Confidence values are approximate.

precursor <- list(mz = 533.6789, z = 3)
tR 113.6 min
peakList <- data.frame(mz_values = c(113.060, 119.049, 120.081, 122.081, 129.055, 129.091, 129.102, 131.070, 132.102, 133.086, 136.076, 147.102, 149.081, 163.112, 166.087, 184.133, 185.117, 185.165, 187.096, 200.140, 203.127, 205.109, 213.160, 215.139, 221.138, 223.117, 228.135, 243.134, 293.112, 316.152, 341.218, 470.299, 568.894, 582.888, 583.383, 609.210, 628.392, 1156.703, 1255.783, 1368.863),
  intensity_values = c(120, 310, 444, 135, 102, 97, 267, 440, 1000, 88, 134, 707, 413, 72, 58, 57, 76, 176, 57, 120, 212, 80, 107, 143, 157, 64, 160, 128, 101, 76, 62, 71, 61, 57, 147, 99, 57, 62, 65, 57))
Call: VLKEIKILNIFGVI
Confidence in the match: probable, 90%
Monoisotopic mass: 1598.0171 Da | Error: -1.4 ppm | Matched intensity: 31% | Bonds covered: 6 of 13 | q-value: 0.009 | Protein match: Transferrin receptor protein 1 (TFRC, P02786) | Location: 380-393 | Organism: Homo sapiens | Order taken from the database: V1-L2, K3-E4, K6-I10, F11-G12
Annotation: [(132.102, "y1"), (120.081, "Imm-F"), (185.165, "a2"), (583.383, "b5"), (213.160, "b2"), (470.299, "b4"), (341.218, "internal ILN"), (1368.863, "b12"), (582.888, "b10^2")]

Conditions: Sample: Homo sapiens. Conditions of this sample: strain: HMy2.C1R transfected with HLA-B*40:02; material: B lymphoblastoid cells; extract: HLA class I-bound peptides (W6/32 immunoaffinity, acid elution). Undigested sample; no protease applied. Instrument: Q Exactive, HCD.